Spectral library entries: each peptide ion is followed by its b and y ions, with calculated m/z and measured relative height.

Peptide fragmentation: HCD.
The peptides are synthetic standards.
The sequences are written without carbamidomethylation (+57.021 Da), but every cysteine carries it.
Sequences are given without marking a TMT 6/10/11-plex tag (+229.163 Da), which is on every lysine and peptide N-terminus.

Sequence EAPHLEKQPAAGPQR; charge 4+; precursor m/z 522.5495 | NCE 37
175.119, 15.0 [y(1)]
200.619, 2.0 [y(3)(2+)]
229.130, 1.0 [y(4)(2+)]
332.684, 100.0 [b(4)(2+)]
348.693, 11.0 [y(7)(2+)]
359.213, 14.0 [b(1)]
389.226, 16.0 [b(5)(2+)]
400.230, 5.0 [y(3)]
421.920, 46.0 [b(7)(3+)]
430.250, 94.0 [b(2)]
453.748, 27.0 [b(6)(2+)]
457.252, 18.0 [y(4)]
464.606, 65.0 [b(8)(3+)]
496.957, 7.0 [b(9)(3+)]
520.636, 13.0 [b(10)(3+)]
520.965, 14.0 [y(12)(3+)]
527.303, 50.0 [b(3)]
528.289, 44.0 [y(5)]
544.315, 5.0 [b(11)(3+)]
553.316, 3.0 [y(13)(3+)]
563.323, 8.0 [b(12)(3+)]
591.351, 37.0 [y(9)(2+)]
599.326, 21.0 [y(6)]
632.377, 11.0 [b(7)(2+)]
638.360, 6.0 [b(14)(3+)]
655.873, 62.0 [y(10)(2+)]
664.362, 28.0 [b(4)]
696.379, 92.0 [y(7)]
712.415, 68.0 [y(11)(2+)]
777.446, 2.0 [b(5)]
780.451, 2.0 [b(10)(2+)]
780.944, 8.0 [y(12)(2+)]
824.437, 9.0 [y(8)]
829.470, 2.0 [y(13)(2+)]
844.480, 2.0 [b(12)(2+)]
906.488, 2.0 [b(6)]

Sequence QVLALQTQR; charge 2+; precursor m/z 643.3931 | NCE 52
175.119, 55.0 [y(1)]
303.178, 14.0 [y(2)]
358.229, 100.0 [b(1)]
404.225, 5.0 [y(3)]
457.297, 64.0 [b(2)]
532.284, 2.0 [y(4)]
570.381, 43.0 [b(3)]
641.418, 28.0 [b(4)]
645.368, 2.0 [y(5)]
716.405, 2.0 [y(6)]
754.502, 2.0 [b(5)]
829.489, 1.0 [y(7)]

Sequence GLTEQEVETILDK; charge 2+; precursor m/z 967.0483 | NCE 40
287.192, 49.0 [b(1)]
376.276, 100.0 [y(1)]
400.276, 41.0 [b(2)]
491.303, 23.0 [y(2)]
501.323, 30.0 [b(3)]
604.387, 22.0 [y(3)]
630.366, 39.0 [b(4)]
717.471, 9.0 [y(4)]
758.425, 32.0 [b(5)]
818.518, 9.0 [y(5)]
887.467, 50.0 [b(6)]
947.561, 7.0 [y(6)]
986.536, 16.0 [b(7)]
1046.630, 4.0 [y(7)]
1115.578, 17.0 [b(8)]
1175.672, 2.0 [y(8)]
1216.626, 8.0 [b(9)]
1329.710, 2.0 [b(10)]
1557.821, 2.0 [b(12)]

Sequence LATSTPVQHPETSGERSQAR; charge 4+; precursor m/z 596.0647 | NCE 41
175.119, 12.0 [y(1)]
343.254, 8.0 [b(1)]
414.291, 11.0 [b(2)]
461.247, 5.0 [y(4)]
496.249, 11.0 [y(9)(2+)]
515.339, 11.0 [b(3)]
560.771, 7.0 [y(10)(2+)]
602.371, 18.0 [b(4)]
609.297, 100.0 [y(11)(2+)]
677.827, 19.0 [y(12)(2+)]
703.419, 34.0 [b(5)]
741.856, 12.0 [y(13)(2+)]
839.916, 9.0 [y(15)(2+)]
899.540, 10.0 [b(7)]
1027.599, 5.0 [b(8)]